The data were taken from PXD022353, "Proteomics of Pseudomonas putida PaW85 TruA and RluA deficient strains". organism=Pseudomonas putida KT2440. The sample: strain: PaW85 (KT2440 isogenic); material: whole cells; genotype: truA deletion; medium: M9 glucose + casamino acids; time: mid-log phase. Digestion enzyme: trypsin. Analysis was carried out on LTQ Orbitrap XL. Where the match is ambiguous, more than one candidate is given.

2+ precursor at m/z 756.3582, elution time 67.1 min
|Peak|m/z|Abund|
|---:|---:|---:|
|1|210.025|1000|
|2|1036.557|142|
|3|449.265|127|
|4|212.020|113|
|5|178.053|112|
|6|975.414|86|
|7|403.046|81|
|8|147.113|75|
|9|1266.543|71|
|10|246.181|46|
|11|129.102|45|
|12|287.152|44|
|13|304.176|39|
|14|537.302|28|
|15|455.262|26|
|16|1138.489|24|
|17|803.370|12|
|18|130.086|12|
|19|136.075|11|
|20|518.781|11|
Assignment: FRPGTEDGDYQVK, 0.99
Mods: none
Molecular formula: C66H98N18O23
Explained intensity: 23%
Protein's organism: Pseudomonas putida
Neutral mass: 1510.702 Da
Stretches of unproven order: F1-R2, P3-D7, G8-D9
Peak labels:
  129.102 y1-H2O+
  130.086 y1-NH3+
  136.075 imm(Y)
  147.113 y1+
  246.181 y2+
  287.152 b2-NH3+
  304.176 b2+
  537.302 y4+
  803.370 b7+
  975.414 b9+
  1138.489 b10+
  1266.543 b11+